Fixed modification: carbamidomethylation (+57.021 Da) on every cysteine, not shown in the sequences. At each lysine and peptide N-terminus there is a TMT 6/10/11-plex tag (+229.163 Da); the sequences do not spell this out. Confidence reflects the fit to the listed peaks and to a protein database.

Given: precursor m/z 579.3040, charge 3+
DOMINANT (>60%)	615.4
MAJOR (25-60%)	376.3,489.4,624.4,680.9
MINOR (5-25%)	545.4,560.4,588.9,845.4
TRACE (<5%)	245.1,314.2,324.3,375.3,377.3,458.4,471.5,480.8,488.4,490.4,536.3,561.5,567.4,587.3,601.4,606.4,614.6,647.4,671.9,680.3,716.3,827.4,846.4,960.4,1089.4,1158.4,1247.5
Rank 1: VEEEEDESALK [99%]
PTMs: only the fixed ones; Elemental formula: C68[13C]8H124N14[15N]2O29; Calculated mass: 1734.8929 Da; Precursor mass error: -1.6 ppm; Explained intensity: 94%; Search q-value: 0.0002; From protein: DNA replication licensing factor MCM6 (MCM6, Q14566); Position in protein: 734-744; Order not fixed by the main ion series: V1-E3
What each peak is: 245.1 [y2(2+)], 376.3 [y1], 377.3 [y1 iso1], 480.8 [b6(2+)], 489.4 [y2], 490.4 [y2 iso1], 545.4 [b7(2+)], 560.4 [y3], 561.5 [y3 iso1], 587.3 [b3], 588.9 [b8(2+)], 615.4 [b9-H2O(2+)], 624.4 [b9(2+)], 647.4 [y4], 671.9 [b10-H2O(2+)], 680.9 [b10(2+)], 716.3 [b4], 845.4 [b5], 846.4 [b5 iso1], 960.4 [b6], 1089.4 [b7], 1158.4 [b8-H2O], 1247.5 [b9]

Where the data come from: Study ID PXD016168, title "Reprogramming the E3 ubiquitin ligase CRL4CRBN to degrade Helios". Taxonomy: Homo sapiens. Recorded for this sample: run type: fraction series; strain: Jurkat; material: cells; health: T-cell acute lymphoblastic leukemia cell line; time: 4 hours; tmt channels: vehicle (DMSO) x3, ALV1 1 µM, ALV2 1 µM; fraction: 1. Proteins were digested with trypsin. Tandem mass spectra were obtained on Orbitrap Fusion Lumos by means of CID fragmentation. Fragment m/z values are accurate only to about 0.5.